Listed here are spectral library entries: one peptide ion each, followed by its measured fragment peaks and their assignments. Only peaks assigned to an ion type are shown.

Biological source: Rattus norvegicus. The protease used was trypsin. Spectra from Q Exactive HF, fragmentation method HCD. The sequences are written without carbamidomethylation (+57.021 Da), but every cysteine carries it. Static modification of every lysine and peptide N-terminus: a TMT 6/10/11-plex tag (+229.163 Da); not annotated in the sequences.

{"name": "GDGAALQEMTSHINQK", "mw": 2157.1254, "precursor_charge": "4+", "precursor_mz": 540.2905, "m_z": [101.072, 104.053, 110.072, 230.170, 376.276, 434.765, 504.335, 530.277, 573.317, 594.320, 601.315, 618.374, 658.846], "abundance": [14, 44, 39, 51, 68, 15, 9, 39, 11, 11, 100, 35, 9], "annotation": ["Imm-Q", "Imm-M", "Imm-H", "whole tag", "y1", "y5++", "y2", "b4", "a5", "y8++", "b5", "y3", "y9++"]}
Posterior probability: 99%

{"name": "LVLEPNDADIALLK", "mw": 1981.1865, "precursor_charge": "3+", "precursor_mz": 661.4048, "m_z": [102.056, 157.134, 185.129, 187.072, 201.124, 212.104, 229.119, 230.171, 315.261, 327.131, 343.255, 376.276, 398.169, 442.325, 489.361, 513.195, 555.409, 602.446, 656.463, 673.487, 684.451, 895.538, 901.590, 1010.571, 1081.614, 1196.638], "abundance": [4, 5, 5, 3, 5, 7, 5, 27, 4, 30, 7, 84, 3, 14, 70, 42, 20, 42, 3, 44, 100, 5, 6, 5, 3, 42], "annotation": ["Imm-E", "int(IA-CO)", "int(IA)", "int(DA)", "int(DI-CO)", "int(PN)", "int(DI)", "whole tag", "a1", "int(PND)", "b1", "y1", "int(PNDA)", "b2", "y2", "int(PNDAD)", "b3", "y3", "y4-NH3", "y4", "b4", "b6", "y6", "b7", "b8", "b9"]}
Posterior probability: 99%

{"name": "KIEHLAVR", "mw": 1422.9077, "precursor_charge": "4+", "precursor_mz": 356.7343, "m_z": [102.055, 110.072, 112.087, 143.118, 157.134, 158.093, 171.113, 175.119, 185.129, 230.171, 274.188, 294.218, 298.189, 322.878, 328.200, 345.225, 350.759, 415.282, 458.309, 483.812, 595.367, 829.559], "abundance": [4, 100, 3, 5, 3, 6, 5, 26, 3, 19, 14, 7, 3, 5, 3, 57, 10, 62, 30, 25, 2, 4], "annotation": ["Imm-E", "Imm-H", "Imm-R-NH3", "int(AV-CO)", "int(LA-CO)", "y1-NH3", "int(AV)", "y1", "int(LA)", "whole tag", "y2", "b1++", "y5++", "b4+++", "y3-NH3", "y3", "b2++", "b3++", "y4", "b4++", "y5", "b3"]}
Posterior probability: 99%